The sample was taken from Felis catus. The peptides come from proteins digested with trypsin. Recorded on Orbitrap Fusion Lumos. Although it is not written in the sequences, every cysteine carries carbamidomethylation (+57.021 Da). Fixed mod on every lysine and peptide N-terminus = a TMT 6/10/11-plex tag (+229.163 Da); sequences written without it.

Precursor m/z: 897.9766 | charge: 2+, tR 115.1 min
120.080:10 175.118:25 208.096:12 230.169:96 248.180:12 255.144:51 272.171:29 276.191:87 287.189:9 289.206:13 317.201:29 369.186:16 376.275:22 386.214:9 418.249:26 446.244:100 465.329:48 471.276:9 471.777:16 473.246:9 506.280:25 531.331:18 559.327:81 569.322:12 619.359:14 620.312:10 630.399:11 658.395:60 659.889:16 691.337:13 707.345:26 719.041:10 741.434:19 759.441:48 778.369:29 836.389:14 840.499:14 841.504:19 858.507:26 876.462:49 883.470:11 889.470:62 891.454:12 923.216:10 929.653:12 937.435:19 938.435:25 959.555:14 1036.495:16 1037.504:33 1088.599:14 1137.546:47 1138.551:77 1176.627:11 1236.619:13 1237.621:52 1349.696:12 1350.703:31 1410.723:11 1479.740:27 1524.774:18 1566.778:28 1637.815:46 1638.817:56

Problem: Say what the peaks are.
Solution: y1 +R at 175.118, y2 +P at 272.171, y3 +N at 386.214, y4 +S at 473.246, y5 +F at 620.312, y6 +S at 707.345, y7 +E at 836.389, y8 +T at 937.435, y9 +V at 1036.495, y10 +T at 1137.546, y11 +V at 1236.619, y12 +L at 1349.696, b1 +S at 317.201, b2 +E at 446.244, b3 +L at 559.327, b4 +V at 658.395, b5 +T at 759.441, b6 +V at 858.507, b7 +T at 959.555, b8 +E at 1088.599, y2-NH3 at 255.144, y3-NH3 at 369.186, b5-H2O at 741.434, b6-H2O at 840.499, a1 at 289.206, a2 at 418.249, a3 at 531.331, a4 at 630.399, imm(F) at 120.080, cleaved tag at 230.169

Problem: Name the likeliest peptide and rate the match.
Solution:
1) SELVTVTESFSNPR: 99%

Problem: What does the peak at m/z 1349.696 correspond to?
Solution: The peak at m/z 1349.696 is the ion y12, which here means the last 12 residues (LVTVTESFSNPR), charge 1+.